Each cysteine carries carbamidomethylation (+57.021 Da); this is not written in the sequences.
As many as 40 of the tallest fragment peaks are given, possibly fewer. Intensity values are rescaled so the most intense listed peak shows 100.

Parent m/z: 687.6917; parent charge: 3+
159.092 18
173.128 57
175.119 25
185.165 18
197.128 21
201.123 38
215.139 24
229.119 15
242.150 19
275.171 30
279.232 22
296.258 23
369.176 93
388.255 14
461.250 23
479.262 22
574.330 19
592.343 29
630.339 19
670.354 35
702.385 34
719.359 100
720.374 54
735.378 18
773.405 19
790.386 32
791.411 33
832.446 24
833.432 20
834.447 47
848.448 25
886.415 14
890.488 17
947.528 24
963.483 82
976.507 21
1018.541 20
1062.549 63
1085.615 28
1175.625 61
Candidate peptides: {"SLASNGADAVLVMIPFYHR": "fairly confident, 90%"}
Modifications: none; Chemical formula: C93H145N25O26S; Theoretical neutral mass: 2060.0513 Da; Precursor error: +0.9 ppm; Intensity explained: 36%; Cleavages seen: 7 of 18; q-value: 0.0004; Precursor neutral mass: 2060.053 Da
Fragment matches: a2 173.128, y1 175.119, b2 201.123, y5 719.359, y6 832.446, b10 886.415, y7 963.483, y8 1062.549, y9 1175.625

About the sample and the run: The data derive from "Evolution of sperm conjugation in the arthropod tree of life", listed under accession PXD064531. The sample: organism: Cuerna striata; material: spermatostyles (pooled from several males); extract: SDS-PAGE gel slice, in-gel tryptic digest; fraction: gel slice 3. The sample was digested using trypsin. Recorded on Orbitrap Fusion Lumos.